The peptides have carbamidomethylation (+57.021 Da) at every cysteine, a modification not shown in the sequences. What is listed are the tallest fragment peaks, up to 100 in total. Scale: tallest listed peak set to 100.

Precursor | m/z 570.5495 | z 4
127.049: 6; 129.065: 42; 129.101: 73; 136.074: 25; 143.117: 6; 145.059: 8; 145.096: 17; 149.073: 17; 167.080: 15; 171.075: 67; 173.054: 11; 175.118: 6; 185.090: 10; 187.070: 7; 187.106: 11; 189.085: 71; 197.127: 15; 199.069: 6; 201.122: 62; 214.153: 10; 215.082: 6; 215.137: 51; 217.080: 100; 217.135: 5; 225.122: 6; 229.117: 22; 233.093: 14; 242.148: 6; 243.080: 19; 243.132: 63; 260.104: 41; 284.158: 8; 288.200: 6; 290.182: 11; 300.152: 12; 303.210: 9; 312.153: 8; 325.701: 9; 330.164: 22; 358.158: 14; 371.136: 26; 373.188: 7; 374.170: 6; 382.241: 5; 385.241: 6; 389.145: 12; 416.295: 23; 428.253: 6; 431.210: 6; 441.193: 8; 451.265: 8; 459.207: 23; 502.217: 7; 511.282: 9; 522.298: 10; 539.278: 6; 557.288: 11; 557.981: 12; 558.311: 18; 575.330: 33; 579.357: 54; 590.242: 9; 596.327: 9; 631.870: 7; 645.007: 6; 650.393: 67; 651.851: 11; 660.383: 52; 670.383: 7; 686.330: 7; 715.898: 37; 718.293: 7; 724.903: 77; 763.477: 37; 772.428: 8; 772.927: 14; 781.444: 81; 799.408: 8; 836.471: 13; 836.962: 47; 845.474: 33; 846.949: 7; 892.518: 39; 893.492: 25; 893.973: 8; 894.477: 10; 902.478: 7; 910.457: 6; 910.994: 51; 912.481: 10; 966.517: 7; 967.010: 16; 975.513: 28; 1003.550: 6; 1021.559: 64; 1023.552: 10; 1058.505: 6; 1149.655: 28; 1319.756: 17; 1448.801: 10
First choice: TDLEMQIEGLKEELAYLK[+27.9949]K (confidence 85%)
Formula: C101H167N23O34S | Calculated mass: 2278.1767 Da | Share of listed intensity explained: 67% | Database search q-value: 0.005 | Precursor neutral mass: 2278.169 Da | Residues whose order the peaks leave open: T1-D2, L17-K19
Annotation:
- y1-H2O, 129.101
- immonium Y, 136.074
- EG internal, 187.070
- a2, 189.085
- b2-H2O, 199.069
- DL-CO internal, 201.122
- QI-CO internal, 214.153
- b2, 217.080
- DL internal, 229.117
- QI internal, 242.148
- MQ internal, 260.104
- y4++, 290.182
- b3-H2O, 312.153
- y5++, 325.701
- b3, 330.164
- MQI internal, 373.188
- y6++, 382.241
- y3, 416.295
- EGLK internal, 428.253
- b4-H2O, 441.193
- b4, 459.207
- y8++, 511.282
- y9++, 575.330
- y4, 579.357
- b5, 590.242
- y10++, 631.870
- y5, 650.393
- y11++, 660.383
- y12-H2O++, 715.898
- y12++, 724.903
- y6, 763.477
- y13-H2O++, 772.428
- y13-NH3++, 772.927
- y13++, 781.444
- y14-H2O++, 836.471
- y14-NH3++, 836.962
- y14++, 845.474
- y7, 892.518
- y15-NH3++, 902.478
- y15++, 910.994
- y16-H2O++, 966.517
- y16-NH3++, 967.010
- y16++, 975.513
- y8-H2O, 1003.550
- y8, 1021.559
- y17-NH3++, 1023.552
- y9, 1149.655
- y11, 1319.756
- y12, 1448.801

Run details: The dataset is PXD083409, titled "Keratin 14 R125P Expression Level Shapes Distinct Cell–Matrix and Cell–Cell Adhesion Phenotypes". This one is from Homo sapiens. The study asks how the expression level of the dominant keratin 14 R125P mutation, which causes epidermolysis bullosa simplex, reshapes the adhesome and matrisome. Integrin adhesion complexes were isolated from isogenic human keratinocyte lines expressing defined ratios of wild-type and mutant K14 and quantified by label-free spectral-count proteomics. Sample conditions: material: integrin adhesion complexes from keratinocytes; time: 72 h culture; extract: DTBP-crosslinked integrin adhesion complex isolation, in-gel trypsin digestion. Cleavage enzyme: trypsin. Data acquired on Q Exactive HF.